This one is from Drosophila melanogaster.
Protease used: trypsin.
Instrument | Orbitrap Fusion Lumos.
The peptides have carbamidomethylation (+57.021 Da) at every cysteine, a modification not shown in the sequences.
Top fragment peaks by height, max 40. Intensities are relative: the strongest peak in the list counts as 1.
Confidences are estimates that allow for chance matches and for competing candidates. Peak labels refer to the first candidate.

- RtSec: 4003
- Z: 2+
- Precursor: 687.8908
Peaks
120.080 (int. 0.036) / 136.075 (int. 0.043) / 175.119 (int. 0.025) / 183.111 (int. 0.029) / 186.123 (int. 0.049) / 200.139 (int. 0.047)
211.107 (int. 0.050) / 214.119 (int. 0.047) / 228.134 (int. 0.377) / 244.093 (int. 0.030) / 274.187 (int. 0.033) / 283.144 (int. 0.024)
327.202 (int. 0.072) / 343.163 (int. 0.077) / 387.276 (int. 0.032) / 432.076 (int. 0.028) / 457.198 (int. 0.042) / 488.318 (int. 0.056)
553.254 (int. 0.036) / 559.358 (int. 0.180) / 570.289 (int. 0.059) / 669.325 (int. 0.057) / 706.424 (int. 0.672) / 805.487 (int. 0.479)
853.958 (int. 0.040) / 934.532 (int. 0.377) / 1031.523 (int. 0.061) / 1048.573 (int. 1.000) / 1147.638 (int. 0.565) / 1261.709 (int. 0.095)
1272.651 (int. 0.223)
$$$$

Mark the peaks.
{"175.119": "y1 +R", "274.187": "y2 +V", "387.276": "y3 +I", "488.318": "y4 +T", "559.358": "y5 +A", "706.424": "y6 +F", "805.487": "y7 +V", "934.532": "y8 +E", "1048.573": "y9 +N", "1147.638": "y10 +V", "1261.709": "y11 +N", "228.134": "b2 +IN", "327.202": "b3 +V", "570.289": "b5 +NE", "211.107": "b2-NH3", "553.254": "b5-NH3", "200.139": "a2", "186.123": "internal NV-CO", "214.119": "internal NV", "244.093": "internal NE", "343.163": "internal VNE", "120.080": "immonium F"}

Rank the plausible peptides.
INVNEVFATIVR
Chance of being right: 99%
Next best: -

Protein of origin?
small monomeric GTPase (Rap2l, O96692), residues 151 to 162.